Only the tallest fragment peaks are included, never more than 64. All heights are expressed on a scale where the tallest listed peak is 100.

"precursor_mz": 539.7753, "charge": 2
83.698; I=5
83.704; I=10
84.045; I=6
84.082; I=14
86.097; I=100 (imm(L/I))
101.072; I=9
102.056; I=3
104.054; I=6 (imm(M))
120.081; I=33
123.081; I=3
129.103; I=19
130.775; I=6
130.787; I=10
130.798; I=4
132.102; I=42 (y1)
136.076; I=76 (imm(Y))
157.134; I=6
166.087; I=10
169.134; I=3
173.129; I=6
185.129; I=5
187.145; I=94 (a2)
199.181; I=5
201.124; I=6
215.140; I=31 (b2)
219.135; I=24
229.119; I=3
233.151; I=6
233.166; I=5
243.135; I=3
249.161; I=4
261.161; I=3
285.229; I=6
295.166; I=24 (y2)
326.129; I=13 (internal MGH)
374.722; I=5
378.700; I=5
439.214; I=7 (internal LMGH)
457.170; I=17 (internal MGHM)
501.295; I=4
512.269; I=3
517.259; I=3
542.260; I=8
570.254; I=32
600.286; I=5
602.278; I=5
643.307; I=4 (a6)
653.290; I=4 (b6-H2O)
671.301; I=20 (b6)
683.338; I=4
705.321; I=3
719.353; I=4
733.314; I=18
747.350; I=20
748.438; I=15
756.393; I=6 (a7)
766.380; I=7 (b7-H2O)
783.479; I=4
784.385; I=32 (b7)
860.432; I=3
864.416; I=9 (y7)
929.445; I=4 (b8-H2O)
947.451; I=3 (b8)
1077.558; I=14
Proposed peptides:
1. TLMGHMLYL (good)
Mods: none
Calculated monoisotopic mass: 1077.5351 Da
Precursor mass error: +0.9 ppm
Bond coverage: 4 of 8
Protein's organism: Homo sapiens
Neutral mass: 1077.536 Da
Order not fixed by the main ion series: T1-L2, M3-M6

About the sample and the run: Taxon: Homo sapiens. The sample: material: xenograft tumor from NSG mouse; clinical group: acute myeloid leukemia; extract: MHC class I peptides. The peptides were measured without protease digestion. The mass spectrometer was Q Exactive HF.